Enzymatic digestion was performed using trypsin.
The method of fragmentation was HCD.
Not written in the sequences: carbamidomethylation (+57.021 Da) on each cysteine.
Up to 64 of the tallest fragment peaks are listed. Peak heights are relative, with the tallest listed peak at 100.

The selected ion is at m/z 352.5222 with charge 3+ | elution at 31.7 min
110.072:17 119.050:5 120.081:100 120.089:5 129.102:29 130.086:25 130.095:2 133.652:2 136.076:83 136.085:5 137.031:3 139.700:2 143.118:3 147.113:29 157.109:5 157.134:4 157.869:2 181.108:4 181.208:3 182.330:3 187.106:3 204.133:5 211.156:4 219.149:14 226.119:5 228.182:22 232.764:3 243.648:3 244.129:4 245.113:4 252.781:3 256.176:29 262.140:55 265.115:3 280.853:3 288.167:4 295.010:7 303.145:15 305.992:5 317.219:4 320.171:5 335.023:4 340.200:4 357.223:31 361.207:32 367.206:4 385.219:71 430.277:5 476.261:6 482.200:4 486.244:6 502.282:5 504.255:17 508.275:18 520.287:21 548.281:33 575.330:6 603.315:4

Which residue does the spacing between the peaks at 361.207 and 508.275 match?
The step is 147.068; phenylalanine (F) has residue mass 147.068 and matches it.

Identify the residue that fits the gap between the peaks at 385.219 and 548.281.
Gap of 163.062 observed, consistent with residue mass 163.063 for tyrosine (Y).

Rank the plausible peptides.
RVEYFVDK (confidence 99%)

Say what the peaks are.
y1 at 147.11, y2 at 262.14, y3 at 361.21, y3++ at 181.11, y4 at 508.28, b2 at 256.18, b3 at 385.22, b4 at 548.28, y1-H2O at 129.10, y1-NH3 at 130.09, y2-H2O at 244.13, y2-NH3 at 245.11, b2-NH3++ at 120.08, b3-H2O at 367.21, a2 at 228.18, a3 at 357.22, a4 at 520.29, immonium Y at 136.08

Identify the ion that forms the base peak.
Peak m/z 120.081 -> b2-NH3++: the first 2 residues (RV), charge 2+ after loss of ammonia.

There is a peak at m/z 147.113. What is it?
The signal at m/z 147.113 is annotated y1: the last residue (K), charge 1+.

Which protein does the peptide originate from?
RCC1 domain-containing protein 1 (RCCD1, A6NED2), residues 345 to 352.

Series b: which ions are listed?
b2, b3 and b4.